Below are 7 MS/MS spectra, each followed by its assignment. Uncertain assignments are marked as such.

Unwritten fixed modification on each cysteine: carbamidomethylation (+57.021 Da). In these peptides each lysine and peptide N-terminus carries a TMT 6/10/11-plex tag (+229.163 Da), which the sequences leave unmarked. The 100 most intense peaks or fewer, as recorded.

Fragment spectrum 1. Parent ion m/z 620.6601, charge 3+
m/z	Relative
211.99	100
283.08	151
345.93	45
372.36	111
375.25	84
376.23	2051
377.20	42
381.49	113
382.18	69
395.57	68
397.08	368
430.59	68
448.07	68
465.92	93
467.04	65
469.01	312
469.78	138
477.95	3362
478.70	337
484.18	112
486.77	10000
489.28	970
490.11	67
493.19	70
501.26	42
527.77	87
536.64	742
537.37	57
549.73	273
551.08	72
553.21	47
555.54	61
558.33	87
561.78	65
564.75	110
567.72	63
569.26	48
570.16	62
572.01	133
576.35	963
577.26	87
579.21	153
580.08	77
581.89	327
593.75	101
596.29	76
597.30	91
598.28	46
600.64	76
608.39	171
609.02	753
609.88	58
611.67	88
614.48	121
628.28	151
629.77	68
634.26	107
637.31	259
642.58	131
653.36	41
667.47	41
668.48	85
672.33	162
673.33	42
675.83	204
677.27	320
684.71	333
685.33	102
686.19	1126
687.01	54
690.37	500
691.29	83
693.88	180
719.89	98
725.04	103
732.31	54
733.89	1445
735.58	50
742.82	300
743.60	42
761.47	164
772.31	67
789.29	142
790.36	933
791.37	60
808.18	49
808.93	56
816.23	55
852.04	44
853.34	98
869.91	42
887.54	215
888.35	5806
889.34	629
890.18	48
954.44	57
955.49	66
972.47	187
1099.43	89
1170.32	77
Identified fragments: 376.23 is y1, 489.28 is y2, 576.35 is y3, 690.37 is y4, 486.77 is y7++, 888.35 is b6, 686.19 is b11++, 742.82 is b12++, 477.95 is y7-H2O++, 790.36 is b6-H3PO4, 887.54 is b7-H3PO4, 637.31 is b11-H3PO4++, 677.27 is b11-H2O++, 733.89 is b12-H2O++, 377.20 is y1 M+1, 490.11 is y2 M+1, 577.26 is y3 M+1, 791.37 is b6-H3PO4 M+1, 889.34 is b6 M+1
Matches:
1. STS[Phospho]FGVPNANSIK (confidence 0.45)
2. S[Phospho]TSFGVPNANSIK (confidence 0.35)
3. ST[Phospho]SFGVPNANSIK (confidence 0.20)
These differ only in where the modification sits.

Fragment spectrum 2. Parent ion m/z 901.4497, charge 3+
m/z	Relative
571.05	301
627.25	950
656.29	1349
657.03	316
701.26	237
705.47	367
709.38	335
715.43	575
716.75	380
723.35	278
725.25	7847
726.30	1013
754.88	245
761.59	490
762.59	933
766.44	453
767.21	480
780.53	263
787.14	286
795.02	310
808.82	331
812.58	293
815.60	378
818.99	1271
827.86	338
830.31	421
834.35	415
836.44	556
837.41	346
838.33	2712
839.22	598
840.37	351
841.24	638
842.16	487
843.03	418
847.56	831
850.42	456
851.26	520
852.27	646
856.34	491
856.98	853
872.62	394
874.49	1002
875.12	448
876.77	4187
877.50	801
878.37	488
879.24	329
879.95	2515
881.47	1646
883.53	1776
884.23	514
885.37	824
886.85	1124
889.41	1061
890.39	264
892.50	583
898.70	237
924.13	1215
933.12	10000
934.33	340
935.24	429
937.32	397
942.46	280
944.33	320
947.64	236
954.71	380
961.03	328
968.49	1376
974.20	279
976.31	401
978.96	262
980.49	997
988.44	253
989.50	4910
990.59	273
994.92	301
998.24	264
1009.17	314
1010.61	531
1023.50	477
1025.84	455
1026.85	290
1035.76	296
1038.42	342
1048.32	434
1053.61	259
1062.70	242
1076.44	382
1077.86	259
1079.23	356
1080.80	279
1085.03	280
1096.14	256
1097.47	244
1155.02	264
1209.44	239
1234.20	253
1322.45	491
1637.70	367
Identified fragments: 725.25 is y6, 838.33 is y7, 937.32 is y8, 656.29 is b4, 881.47 is b6, 968.49 is b7, 762.59 is b12++, 883.53 is b14++, 933.12 is b15++, 989.50 is b16++, 627.25 is y6-H3PO4, 818.99 is y15-H3PO4++, 874.49 is b14-H2O++, 924.13 is b15-H2O++, 980.49 is b16-H2O++, 726.30 is y6 M+1, 839.22 is y7 M+1
Matches:
1. AQNLPQSPENTDLQVIPGS[Phospho]QTR (confidence 0.65)
2. AQNLPQSPENTDLQVIPGSQT[Phospho]R (confidence 0.30)
These differ only in where the modification sits.

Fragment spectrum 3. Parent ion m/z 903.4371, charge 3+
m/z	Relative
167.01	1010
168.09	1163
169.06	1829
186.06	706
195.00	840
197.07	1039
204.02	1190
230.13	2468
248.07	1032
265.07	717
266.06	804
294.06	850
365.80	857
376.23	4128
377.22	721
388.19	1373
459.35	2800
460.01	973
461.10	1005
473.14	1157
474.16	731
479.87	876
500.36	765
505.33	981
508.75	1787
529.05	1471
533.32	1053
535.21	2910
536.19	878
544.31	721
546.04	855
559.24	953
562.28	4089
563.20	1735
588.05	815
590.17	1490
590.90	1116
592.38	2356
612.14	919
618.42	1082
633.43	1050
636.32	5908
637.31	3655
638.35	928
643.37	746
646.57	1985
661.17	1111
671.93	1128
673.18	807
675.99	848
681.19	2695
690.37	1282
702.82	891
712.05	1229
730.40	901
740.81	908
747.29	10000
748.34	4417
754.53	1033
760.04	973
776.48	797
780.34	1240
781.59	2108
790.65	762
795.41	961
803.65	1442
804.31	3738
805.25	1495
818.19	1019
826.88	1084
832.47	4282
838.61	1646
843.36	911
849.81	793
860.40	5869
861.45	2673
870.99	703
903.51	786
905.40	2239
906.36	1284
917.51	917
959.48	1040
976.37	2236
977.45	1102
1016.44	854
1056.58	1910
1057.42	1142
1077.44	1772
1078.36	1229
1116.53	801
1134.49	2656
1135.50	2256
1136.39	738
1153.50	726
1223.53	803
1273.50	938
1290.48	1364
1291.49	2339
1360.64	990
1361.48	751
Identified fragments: 376.23 is y1, 505.33 is y2, 562.28 is y3, 690.37 is y4, 747.29 is y5, 860.40 is y6, 959.48 is y7, 1056.58 is y8, 1223.53 is y9, 388.19 is b2, 535.21 is b3, 636.32 is b4, 804.31 is b6, 976.37 is b8, 1077.44 is b9, 1134.49 is b10, 544.31 is y3-H2O, 843.36 is y6-NH3, 1116.53 is b10-H2O, 870.99 is p-H3PO4+++, 377.22 is y1 M+1, 536.19 is b3 M+1, 563.20 is y3 M+1, 748.34 is y5 M+1, 805.25 is b6 M+1, 861.45 is y6 M+1, 977.45 is b8 M+1, 1057.42 is y8 M+1, 1078.36 is b9 M+1, 1135.50 is b10 M+1
Matches:
1. SAFTPATATGSS[Phospho]PS[Phospho]PVLGQGEK (confidence 0.80)
2. SAFTPATATGS[Phospho]SPS[Phospho]PVLGQGEK (confidence 0.15)
These differ only in where the modification sits.

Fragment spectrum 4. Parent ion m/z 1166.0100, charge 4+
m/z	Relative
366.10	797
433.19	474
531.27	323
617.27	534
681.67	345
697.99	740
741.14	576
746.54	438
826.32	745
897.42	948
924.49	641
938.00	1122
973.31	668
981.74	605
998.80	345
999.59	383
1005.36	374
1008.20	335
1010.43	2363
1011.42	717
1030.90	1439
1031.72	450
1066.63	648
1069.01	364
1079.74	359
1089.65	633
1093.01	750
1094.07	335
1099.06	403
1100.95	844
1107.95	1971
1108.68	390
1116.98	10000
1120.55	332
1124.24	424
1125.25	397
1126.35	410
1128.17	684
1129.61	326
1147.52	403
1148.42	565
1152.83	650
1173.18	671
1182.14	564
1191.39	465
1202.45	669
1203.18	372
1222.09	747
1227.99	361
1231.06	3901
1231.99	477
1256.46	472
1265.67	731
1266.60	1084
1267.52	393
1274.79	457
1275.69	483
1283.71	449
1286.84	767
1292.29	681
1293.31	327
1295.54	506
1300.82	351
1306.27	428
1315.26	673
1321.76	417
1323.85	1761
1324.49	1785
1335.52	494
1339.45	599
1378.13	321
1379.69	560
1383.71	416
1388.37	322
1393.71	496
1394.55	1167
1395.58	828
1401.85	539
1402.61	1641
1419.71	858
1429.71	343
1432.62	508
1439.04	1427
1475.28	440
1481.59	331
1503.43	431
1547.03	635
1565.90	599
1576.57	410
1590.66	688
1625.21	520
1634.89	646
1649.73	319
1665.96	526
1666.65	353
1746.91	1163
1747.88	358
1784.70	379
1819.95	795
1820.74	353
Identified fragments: 433.19 is y2, 617.27 is y9++, 938.00 is y14++, 1030.90 is y16++, 1116.98 is y18++, 1202.45 is y20++, 1231.06 is y21++, 1295.54 is y22++, 1324.49 is y23++, 1439.04 is y25++, 1547.03 is y27++, 1590.66 is y28++, 826.32 is b5, 897.42 is b6, 1010.43 is b7, 1266.60 is b9, 1481.59 is b11, 1784.70 is b14, 1100.95 is b18++, 1339.45 is y24-H3PO4++, 1394.55 is b10 or b25++, 1011.42 is b7 M+1, 1267.52 is b9 M+1
Matches:
1. FTGYQAIQQQSSSETEGEGGNTADASS[Phospho]EEEGDRVEEDGK (confidence 0.50)
2. FTGYQAIQQQSSSETEGEGGNTADAS[Phospho]SEEEGDRVEEDGK (confidence 0.50)
These differ only in where the modification sits.

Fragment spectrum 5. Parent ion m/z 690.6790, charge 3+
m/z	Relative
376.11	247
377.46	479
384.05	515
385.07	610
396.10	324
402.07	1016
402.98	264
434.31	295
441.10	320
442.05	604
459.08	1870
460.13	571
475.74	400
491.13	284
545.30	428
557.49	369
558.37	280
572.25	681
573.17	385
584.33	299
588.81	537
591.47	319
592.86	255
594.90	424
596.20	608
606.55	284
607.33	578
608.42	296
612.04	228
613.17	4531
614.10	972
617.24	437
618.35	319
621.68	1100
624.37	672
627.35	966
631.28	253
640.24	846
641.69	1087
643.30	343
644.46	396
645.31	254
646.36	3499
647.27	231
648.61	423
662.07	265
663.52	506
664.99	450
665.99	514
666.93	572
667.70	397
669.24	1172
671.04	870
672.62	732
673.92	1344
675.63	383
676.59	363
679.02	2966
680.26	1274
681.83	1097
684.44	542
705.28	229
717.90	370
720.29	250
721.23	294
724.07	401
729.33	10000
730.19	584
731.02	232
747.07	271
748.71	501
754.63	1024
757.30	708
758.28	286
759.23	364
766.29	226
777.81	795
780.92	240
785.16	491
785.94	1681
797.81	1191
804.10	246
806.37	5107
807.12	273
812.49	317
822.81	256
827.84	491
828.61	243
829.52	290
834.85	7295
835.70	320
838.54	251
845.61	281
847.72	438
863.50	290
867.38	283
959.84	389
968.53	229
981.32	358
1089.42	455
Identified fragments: 834.85 is y12++, 402.07 is b2, 867.38 is b6, 641.69 is b10++, 402.98 is b2 M+1
Matches:
1. DGHSQLGGWNGIY[Phospho]K (confidence 0.90)
Chemical formula: C84[13C]8H139N22[15N]2O28P
Order not shown by the fragments: D1-G2, H3-L6, G7-N10, G11-K14

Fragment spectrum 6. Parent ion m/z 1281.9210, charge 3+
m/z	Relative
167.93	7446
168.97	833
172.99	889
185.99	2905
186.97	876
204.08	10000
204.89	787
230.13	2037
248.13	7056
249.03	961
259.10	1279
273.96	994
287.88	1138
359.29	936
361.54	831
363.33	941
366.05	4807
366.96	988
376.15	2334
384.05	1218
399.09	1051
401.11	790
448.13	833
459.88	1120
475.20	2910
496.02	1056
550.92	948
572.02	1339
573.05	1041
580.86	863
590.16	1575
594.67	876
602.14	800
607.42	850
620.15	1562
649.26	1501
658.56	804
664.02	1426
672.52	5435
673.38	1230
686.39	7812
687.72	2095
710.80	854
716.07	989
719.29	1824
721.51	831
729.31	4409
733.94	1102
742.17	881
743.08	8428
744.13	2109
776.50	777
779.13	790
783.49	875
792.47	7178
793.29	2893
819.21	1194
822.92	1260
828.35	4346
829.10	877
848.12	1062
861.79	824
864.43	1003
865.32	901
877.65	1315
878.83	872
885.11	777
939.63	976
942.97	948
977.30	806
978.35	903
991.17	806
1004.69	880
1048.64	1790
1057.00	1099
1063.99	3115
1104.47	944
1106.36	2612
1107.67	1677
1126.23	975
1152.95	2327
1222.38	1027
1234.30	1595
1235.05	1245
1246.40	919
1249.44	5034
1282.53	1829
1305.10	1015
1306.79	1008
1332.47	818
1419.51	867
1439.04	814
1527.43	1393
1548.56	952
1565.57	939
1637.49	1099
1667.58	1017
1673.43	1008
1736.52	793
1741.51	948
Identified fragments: nothing assigned
Matches: unknown

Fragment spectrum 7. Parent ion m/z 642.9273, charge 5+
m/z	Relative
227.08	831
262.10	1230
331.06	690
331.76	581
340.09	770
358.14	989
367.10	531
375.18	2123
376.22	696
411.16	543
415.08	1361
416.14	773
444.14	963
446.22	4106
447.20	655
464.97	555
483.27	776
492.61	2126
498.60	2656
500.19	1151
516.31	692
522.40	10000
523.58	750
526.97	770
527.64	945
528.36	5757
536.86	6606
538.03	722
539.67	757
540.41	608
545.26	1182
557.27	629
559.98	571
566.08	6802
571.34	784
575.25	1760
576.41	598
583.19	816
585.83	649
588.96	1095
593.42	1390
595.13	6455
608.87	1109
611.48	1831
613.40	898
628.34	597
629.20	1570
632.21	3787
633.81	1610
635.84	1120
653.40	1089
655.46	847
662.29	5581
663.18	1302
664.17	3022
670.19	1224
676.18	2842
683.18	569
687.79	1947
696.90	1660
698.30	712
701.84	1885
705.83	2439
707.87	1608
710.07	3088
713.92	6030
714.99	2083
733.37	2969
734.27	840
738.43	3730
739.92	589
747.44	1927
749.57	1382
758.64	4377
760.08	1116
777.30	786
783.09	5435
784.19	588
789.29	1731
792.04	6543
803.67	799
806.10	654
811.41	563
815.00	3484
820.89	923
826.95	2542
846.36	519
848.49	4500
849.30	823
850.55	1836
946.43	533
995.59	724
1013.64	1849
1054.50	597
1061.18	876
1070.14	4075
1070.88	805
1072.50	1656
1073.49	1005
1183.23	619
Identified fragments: 262.10 is y2, 375.18 is y3, 446.22 is y4, 575.25 is y5, 662.29 is y6, 331.76 is y6++, 733.37 is y7, 846.36 is y8, 1072.50 is y10, 536.86 is y10++, 593.42 is y11++, 758.64 is y14++, 815.00 is y15++, 850.55 is y16++, 331.06 is b1, 483.27 is b6++, 583.19 is b8++, 705.83 is b11++, 792.04 is b13++, 848.49 is b14++, 1013.64 is b17++, 1070.14 is b18++, 1183.23 is b20++, 557.27 is y5-H2O, 1054.50 is y10-H2O, 653.40 is b4-H3PO4, 613.40 is b10-H3PO4++, 447.20 is y4 M+1, 576.41 is y5 M+1, 663.18 is y6 M+1, 734.27 is y7 M+1, 1073.49 is y10 M+1
Matches:
1. TRS[Phospho]PDVISSASTALSQDIPEIASEALSR (confidence 0.75)
2. TRSPDVIS[Phospho]SASTALSQDIPEIASEALSR (confidence 0.10)
3. TRSPDVISS[Phospho]ASTALSQDIPEIASEALSR (confidence 0.05)
These differ only in where the modification sits.

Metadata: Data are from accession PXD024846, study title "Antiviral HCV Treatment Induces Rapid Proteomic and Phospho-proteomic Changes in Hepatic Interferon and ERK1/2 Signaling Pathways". The sample originates from Homo sapiens. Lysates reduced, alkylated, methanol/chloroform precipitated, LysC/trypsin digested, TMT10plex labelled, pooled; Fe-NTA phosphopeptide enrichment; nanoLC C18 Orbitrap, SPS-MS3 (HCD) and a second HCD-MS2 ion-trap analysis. These spectra were measured on Orbitrap Fusion. Fragment m/z values are accurate only to about 0.5.